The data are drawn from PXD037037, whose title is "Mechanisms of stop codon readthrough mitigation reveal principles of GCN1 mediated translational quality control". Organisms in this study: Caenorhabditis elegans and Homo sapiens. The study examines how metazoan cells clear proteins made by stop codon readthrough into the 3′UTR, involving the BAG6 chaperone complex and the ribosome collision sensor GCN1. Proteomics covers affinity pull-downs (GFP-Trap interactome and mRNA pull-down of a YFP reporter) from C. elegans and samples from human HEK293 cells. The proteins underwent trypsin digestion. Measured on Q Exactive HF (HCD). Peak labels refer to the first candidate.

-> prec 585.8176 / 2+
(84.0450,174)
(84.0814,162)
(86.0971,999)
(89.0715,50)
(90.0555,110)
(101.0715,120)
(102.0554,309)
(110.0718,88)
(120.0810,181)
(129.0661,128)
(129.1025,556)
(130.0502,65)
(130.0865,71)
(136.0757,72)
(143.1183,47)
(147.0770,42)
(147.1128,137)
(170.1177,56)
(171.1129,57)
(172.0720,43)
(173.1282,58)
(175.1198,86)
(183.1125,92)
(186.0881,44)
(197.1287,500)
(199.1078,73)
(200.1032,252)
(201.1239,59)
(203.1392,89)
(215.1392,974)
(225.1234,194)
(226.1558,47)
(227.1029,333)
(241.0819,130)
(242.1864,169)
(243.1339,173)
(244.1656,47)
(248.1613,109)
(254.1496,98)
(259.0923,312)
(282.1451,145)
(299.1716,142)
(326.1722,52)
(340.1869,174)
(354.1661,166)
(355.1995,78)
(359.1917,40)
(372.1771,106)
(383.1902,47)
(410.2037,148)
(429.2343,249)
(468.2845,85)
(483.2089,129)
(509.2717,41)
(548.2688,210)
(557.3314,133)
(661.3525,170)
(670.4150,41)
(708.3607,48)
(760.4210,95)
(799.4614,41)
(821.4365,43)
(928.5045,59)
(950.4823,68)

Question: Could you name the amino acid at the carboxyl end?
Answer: That is alanine (A).

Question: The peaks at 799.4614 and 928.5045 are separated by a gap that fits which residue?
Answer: The distance between the peaks is 129.0431, which fits the residue mass of glutamate (E), 129.0426.

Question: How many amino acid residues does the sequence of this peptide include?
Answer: Its length is 10 residues.

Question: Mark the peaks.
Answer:
- imm(E-H2O), 84.0450
- imm(K-NH3), 84.0814
- imm(L/I), 86.0971
- y1, 90.0555
- a1, 102.0554
- y2, 203.1392
- a2, 215.1392
- b2-H2O, 225.1234
- b2, 243.1339
- int. PEI, 340.1869
- b3-H2O, 354.1661
- int. KPE, 355.1995
- b3, 372.1771
- y4, 429.2343
- int. ELKP, 468.2845
- b4-H2O, 483.2089
- y5, 557.3314
- y6, 670.4150
- y7, 799.4614
- b7-H2O, 821.4365
- y8, 928.5045
- b8-H2O, 950.4823

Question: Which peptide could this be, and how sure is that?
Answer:
* EIEELKPEIA: 99%

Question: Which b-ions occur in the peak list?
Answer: b2 and b3.

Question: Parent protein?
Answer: Small ribosomal subunit protein RACK1 (rack-1, Q21215, Caenorhabditis elegans), residues 272 to 281.

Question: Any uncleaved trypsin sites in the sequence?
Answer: It has none.

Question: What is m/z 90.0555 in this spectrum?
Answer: Peak at m/z 90.0555, assigned y1: the last residue (A), charge 1+.